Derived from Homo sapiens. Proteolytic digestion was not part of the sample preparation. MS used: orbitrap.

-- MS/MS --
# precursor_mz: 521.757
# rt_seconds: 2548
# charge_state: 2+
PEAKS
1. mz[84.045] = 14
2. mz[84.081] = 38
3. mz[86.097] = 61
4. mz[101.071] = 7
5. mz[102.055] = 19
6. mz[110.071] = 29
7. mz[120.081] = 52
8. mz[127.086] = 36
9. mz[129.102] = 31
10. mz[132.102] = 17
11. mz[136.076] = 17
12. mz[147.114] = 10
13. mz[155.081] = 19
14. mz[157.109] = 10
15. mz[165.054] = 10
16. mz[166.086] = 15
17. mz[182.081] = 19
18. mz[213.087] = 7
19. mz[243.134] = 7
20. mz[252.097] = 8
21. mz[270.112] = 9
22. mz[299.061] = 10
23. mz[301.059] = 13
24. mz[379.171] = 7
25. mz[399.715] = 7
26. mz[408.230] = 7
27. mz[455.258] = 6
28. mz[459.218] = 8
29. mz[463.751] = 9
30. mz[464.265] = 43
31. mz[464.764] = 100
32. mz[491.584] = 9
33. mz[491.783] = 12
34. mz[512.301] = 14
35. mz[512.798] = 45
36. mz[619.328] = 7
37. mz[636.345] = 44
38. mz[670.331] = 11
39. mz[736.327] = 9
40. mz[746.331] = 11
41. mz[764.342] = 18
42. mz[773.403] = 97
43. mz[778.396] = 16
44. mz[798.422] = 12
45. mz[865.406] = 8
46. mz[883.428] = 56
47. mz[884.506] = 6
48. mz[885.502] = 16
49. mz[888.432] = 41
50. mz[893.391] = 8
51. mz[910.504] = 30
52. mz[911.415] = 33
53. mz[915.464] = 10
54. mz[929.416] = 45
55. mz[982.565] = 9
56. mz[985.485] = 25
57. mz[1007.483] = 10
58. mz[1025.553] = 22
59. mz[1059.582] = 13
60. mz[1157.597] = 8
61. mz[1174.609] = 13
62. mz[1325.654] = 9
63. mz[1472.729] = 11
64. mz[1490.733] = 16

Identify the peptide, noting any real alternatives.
{"GPDHNRSFI": "very strong, 99%"}

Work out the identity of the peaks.
86.097 → L/I immonium
110.071 → H immonium
120.081 → F immonium
127.086 → a2
132.102 → y1
155.081 → b2
252.097 → b3-H2O
270.112 → b3
636.345 → y5
746.331 → b7-H2O
764.342 → b7
773.403 → y6
888.432 → y7
893.391 → b8-H2O
911.415 → b8
985.485 → y8

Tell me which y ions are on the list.
y1, y5, y6, y7 and y8.

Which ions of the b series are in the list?
b2, b3, b7 and b8.